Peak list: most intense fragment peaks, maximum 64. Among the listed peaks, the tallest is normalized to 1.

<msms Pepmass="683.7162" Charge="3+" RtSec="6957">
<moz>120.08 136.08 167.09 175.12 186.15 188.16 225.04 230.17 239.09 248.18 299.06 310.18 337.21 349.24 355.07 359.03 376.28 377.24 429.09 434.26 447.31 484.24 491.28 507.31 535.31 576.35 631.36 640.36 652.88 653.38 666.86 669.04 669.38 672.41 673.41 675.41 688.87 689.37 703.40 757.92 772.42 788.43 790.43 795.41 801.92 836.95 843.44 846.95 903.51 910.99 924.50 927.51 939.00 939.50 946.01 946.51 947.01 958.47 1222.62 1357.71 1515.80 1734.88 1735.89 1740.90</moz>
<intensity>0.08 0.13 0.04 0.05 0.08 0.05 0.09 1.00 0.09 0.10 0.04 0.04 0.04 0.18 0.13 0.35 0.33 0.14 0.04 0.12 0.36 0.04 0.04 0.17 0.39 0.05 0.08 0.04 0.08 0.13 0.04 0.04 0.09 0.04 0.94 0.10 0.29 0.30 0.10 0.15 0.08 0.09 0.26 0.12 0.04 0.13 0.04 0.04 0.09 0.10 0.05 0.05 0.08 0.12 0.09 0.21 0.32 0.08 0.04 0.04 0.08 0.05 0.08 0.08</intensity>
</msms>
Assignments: 376.28 (y1), 447.31 (y2), 576.35 (y3), 673.41 (y4), 337.21 (y4(2+)), 788.43 (y5), 757.92 (y12(2+)), 836.95 (y14(2+)), 377.24 (b1), 434.26 (b2), 535.31 (b3), 703.40 (b5), 790.43 (b6), 903.51 (b7), 631.36 (b10(2+)), 688.87 (b11(2+)), 801.92 (b13(2+)), 927.51 (y6-17), 772.42 (b6-18), 349.24 (a1), 507.31 (a3), 675.41 (a5), 120.08 (immonium F), 230.17 (cleaved tag), 689.37 (b11(2+)+i)
Plausible peptides:
1. [+229.1629]-FGTPASLTTRDPEAK[+229.1629] [very strong, 99%]
Theoretical neutral mass: 2048.1308 Da | Precursor mass error: -2.0 ppm | Cleavages seen: 11 of 14 | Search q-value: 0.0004 | Protein match: FYN-binding protein 1 (FYB1, O15117) | Position in protein: 92-106 | Protein's organism: Homo sapiens

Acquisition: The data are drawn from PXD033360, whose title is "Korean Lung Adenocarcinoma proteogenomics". Sample species: Homo sapiens. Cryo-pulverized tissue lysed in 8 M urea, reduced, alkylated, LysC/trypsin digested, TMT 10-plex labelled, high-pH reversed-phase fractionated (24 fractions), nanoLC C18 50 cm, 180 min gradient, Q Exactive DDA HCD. Protease: trypsin. Spectra were acquired by HCD fragmentation; the instrument was Q Exactive.